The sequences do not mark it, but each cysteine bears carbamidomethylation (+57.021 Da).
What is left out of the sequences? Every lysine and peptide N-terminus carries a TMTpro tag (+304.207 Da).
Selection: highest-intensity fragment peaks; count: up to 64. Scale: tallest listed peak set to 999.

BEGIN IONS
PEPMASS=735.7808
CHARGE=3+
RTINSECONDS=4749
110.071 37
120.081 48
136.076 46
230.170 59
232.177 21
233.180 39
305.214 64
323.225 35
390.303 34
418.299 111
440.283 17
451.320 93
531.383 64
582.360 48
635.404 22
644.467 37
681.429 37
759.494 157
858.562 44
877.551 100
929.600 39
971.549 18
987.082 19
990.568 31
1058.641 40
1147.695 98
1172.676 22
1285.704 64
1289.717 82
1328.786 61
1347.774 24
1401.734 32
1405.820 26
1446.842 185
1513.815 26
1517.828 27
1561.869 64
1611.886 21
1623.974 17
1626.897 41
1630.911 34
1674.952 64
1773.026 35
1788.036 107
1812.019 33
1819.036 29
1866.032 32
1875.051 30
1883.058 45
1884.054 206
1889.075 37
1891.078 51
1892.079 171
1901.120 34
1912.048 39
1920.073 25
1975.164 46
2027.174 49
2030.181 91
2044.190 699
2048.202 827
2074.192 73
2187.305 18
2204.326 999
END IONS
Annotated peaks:
y1 451.32
y2 582.36
y3 681.43
y5 877.55
y7 1147.70
y9 1347.77
y10 1446.84
y11 1561.87
y12 1674.95
y13 1788.04
b1 418.30
b2 531.38
b3 644.47
b4 759.49
b5 858.56
b6 929.60
b7 1058.64
b8 1172.68
b9 1328.79
b12 1623.97
a1 390.30
tag ion 305.21
Suggested sequence: LLLDVAENRPVVMK
Probability: 99%
Share of listed intensity explained: 26%
Backbone bonds with an ion: 12 of 13
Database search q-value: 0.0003
Protein match: Protein tyrosine phosphatase domain-containing protein 1 (Ptpdc1, A6J6Y8)
Location: 343-356
Neutral mass: 2204.321 Da
Residues the ladder does not order: P10-V11

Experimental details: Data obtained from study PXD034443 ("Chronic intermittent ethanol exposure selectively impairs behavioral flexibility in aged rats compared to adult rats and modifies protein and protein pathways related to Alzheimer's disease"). This one is from Rattus norvegicus. For digestion, trypsin was used. Spectrometer: Q Exactive HF.